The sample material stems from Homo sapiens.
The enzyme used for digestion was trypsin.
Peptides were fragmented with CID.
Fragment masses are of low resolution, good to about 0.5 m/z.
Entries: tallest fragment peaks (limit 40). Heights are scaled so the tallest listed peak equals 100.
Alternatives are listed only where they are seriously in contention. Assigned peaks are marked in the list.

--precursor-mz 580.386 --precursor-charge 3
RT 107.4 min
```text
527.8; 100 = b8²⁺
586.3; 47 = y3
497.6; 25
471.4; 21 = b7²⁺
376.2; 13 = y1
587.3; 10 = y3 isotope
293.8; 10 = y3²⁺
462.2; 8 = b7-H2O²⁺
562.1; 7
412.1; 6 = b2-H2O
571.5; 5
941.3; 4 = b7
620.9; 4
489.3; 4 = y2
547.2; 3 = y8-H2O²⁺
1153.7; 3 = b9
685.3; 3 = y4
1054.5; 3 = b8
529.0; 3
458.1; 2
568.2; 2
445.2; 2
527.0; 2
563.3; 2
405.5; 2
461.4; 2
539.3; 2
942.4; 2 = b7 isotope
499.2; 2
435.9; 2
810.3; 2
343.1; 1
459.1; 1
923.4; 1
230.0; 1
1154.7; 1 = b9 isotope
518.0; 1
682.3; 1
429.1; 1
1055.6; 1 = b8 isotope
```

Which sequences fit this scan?
[+229.1629]-LSVVLEALVPLK[+229.1629]
How sure: 99%